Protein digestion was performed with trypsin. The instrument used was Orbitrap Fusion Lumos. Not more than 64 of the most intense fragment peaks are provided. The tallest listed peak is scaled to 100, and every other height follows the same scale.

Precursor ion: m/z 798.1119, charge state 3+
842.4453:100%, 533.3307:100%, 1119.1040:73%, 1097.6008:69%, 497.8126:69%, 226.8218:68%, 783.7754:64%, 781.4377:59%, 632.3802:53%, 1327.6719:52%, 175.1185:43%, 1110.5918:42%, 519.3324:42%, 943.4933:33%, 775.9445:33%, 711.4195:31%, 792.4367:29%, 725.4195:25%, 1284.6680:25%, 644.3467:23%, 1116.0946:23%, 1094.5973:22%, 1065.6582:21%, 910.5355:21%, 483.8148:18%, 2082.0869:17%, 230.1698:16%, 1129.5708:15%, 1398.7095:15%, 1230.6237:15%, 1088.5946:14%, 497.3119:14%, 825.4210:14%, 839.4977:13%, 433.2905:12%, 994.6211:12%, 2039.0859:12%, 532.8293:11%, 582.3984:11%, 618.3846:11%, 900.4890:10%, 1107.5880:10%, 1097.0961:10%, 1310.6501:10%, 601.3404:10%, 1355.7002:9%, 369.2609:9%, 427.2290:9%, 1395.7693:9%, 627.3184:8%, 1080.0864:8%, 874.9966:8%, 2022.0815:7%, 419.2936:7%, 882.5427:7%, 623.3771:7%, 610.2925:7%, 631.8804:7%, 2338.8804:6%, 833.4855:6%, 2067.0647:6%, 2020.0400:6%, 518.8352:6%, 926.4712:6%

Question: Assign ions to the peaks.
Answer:
ion	m/z
y1	175.1185
y5	644.3467
y7	842.4453
y8	943.4933
y9	1129.5708
y10	1230.6237
y11	1327.6719
y12	1398.7095
b1(2+)	369.2609
b2(2+)	433.2905
b3	994.6211
b3(2+)	497.8126
b4	1065.6582
b4(2+)	533.3307
b6(2+)	632.3802
b7(2+)	725.4195
b8(2+)	775.9445
b10(2+)	874.9966
y5-NH3	627.3184
y7-NH3	825.4210
y8-NH3	926.4712
y11-NH3	1310.6501
b6-H2O(2+)	623.3771
precursor-NH3(3+)	792.4367

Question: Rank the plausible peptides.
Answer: [TMTpro]-K[TMTpro]QEAPTWTPTPNTR[Deamidated]R 99%

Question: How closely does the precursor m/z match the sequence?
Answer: Calculated m/z 798.1125 implies an error of -0.7 ppm.

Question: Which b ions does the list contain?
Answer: b1, b2, b3, b4, b6, b7, b8 and b10.

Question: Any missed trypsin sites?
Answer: Count: 1. Location: after K1.

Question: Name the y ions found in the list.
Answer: y1, y5, y7, y8, y9, y10, y11 and y12.